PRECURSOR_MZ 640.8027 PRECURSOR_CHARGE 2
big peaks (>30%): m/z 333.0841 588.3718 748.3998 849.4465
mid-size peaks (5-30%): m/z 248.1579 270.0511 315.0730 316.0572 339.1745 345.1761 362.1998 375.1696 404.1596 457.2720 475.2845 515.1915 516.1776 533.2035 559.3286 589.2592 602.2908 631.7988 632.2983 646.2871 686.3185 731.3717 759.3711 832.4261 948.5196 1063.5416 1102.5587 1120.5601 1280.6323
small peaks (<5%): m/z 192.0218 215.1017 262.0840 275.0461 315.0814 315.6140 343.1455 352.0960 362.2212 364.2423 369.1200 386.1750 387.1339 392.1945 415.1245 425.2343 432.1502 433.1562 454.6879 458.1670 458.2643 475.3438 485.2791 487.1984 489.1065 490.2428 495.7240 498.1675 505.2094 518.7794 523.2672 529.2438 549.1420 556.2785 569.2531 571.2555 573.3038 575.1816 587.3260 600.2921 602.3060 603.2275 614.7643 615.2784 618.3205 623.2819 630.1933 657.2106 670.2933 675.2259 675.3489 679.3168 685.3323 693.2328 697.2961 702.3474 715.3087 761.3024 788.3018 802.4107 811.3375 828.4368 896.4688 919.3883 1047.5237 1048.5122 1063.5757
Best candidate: C(+57.02)GDVTC(+57.02)LLNTK
ID confidence: confident, 99%
Mods: carbamidomethylation on C1 and carbamidomethylation on C6; Explained intensity: 68%; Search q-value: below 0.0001; Observed mass: 1279.591 Da; Order taken from the database: T10-K11
Fragment assignments: 215.10 is int. DV, 248.16 is y2, 262.08 is int. TC(+57.02), 315.07 is b3-H2O, 333.08 is b3, 345.18 is y3-NH3, 362.20 is y3, 375.17 is int. TC(+57.02)L, 404.16 is a4, 425.23 is y7(2+), 432.15 is b4, 457.27 is y4-H2O, 458.26 is y4-NH3, 475.28 is y4, 505.21 is a5, 515.19 is b5-H2O, 523.27 is y9-H2O(2+), 533.20 is b5, 588.37 is y5, 631.80 is prec-H2O(2+), 632.30 is prec-NH3(2+), 675.23 is b6-H2O, 693.23 is b6, 731.37 is y6-NH3, 748.40 is y6, 788.30 is b7-H2O, 832.43 is y7-NH3, 849.45 is y7, 919.39 is b8, 948.52 is y8, 1063.54 is y9, 1102.56 is y10-H2O, 1120.56 is y10

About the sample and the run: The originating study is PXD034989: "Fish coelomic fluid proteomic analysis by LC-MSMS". Proteolytic enzyme: trypsin. Instrument of acquisition: timsTOF Pro.